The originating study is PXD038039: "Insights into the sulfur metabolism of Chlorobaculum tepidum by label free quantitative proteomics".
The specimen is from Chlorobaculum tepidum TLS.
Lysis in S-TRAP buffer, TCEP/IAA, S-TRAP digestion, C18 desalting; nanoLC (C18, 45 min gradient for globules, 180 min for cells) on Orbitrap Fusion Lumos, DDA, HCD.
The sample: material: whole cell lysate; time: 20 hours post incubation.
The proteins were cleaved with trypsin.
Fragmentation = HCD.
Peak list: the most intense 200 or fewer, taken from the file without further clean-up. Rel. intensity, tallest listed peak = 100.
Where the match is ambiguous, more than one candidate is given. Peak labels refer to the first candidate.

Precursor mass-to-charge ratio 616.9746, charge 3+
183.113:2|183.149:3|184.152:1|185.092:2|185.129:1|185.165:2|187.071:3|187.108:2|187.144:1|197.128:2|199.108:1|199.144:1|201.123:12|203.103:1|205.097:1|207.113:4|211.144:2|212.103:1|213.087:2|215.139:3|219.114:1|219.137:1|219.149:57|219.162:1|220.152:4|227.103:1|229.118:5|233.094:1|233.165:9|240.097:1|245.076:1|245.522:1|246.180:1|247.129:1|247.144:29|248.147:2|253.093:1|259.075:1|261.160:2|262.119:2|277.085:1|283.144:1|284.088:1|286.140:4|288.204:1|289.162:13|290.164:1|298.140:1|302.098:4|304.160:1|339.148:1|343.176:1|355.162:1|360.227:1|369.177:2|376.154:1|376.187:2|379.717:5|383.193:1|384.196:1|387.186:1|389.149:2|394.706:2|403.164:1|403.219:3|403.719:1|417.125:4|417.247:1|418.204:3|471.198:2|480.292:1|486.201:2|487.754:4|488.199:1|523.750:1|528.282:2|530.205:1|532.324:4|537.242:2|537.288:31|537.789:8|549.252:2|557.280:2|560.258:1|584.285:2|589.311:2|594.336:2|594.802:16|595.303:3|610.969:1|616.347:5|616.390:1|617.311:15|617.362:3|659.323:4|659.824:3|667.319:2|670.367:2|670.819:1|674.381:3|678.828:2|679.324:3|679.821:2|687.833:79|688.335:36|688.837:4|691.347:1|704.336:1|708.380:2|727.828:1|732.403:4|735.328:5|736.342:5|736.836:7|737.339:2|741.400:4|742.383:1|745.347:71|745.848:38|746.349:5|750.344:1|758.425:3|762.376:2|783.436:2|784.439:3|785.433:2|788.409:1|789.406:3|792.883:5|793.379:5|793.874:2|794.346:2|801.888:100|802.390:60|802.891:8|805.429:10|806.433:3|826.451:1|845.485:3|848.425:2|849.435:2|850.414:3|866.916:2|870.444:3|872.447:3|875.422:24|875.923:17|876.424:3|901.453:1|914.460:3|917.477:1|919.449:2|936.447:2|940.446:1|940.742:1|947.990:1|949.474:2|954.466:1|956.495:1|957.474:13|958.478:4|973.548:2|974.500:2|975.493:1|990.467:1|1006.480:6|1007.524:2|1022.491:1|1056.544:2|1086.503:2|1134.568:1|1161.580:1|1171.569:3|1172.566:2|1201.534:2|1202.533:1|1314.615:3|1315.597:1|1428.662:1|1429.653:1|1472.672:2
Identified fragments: 289.162 y_2 +NR, 418.204 y_3 +E, 758.425 y_6 +AIR, 379.717 y_6^2, 974.500 y_8 +SE, 487.754 y_8^2, 537.288 y_9^2 +V, 594.802 y_10^2 +D, 659.323 y_11^2 +E, 687.833 y_12^2 +G, 745.347 y_13^2 +D, 801.888 y_14^2 +L, 247.144 b_2 +VF, 360.227 b_3 +L, 875.422 b_8, 557.280 y_4-NH3, 670.367 y_5-NH3, 741.400 y_6-NH3, 870.444 y_7-NH3, 956.495 y_8-H2O, 957.474 y_8-NH3, 1056.544 y_9-NH3, 528.282 y_9-H2O^2, 1171.569 y_10-NH3, 678.828 y_12-H2O^2, 679.324 y_12-NH3^2, 1472.672 y_13-NH3, 736.342 y_13-H2O^2, 736.836 y_13-NH3^2, 792.883 y_14-H2O^2, 793.379 y_14-NH3^2, 866.916 y_15-NH3^2, 219.149 a_2, 610.969 p-H2O^3, 185.129 int. AI, 187.071 int. GE, 187.108 int. VS, 201.123 int. LD-CO, 229.118 int. LD, 233.165 int. FL-CO, 245.076 int. ED, 261.160 int. FL, 284.088 int. DGE-H2O, 286.140 int. LDG, 302.098 int. DGE, 376.187 int. FLD, 387.186 int. VSEA, 417.125 int. DGED, 220.152 a_2 13C, 248.147 b_2 13C, 290.164 y_2 13C, 537.789 y_9^2 13C, 595.303 y_10^2 13C, 659.824 y_11^2 13C, 679.821 y_12-NH3^2 13C, 688.335 y_12^2 13C, 688.837 y_12^2 13C2, 737.339 y_13-NH3^2 13C, 745.848 y_13^2 13C, 746.349 y_13^2 13C2, 793.874 y_14-NH3^2 13C, 802.390 y_14^2 13C, 802.891 y_14^2 13C2, 876.424 b_8 13C, 958.478 y_8-NH3 13C, 1172.566 y_10-NH3 13C
Peptide: VFLDGEDVSEAIRENR
How sure: very strong
PTMs: none
Formula: C78H125N23O29
Precursor error: +0.3 ppm
Bonds covered: 10 of 15
Measured neutral mass: 1847.902 Da
Residues the ladder does not order: V1-F2, S9-E10, A11-R13, N15-R16
Further peaks fit a co-eluting peptide: MEQIAEPFIR [z=2] - 288.204 y_2, 389.149 b_3, 532.324 y_4, 732.403 y_6, 845.485 y_7, 973.548 y_8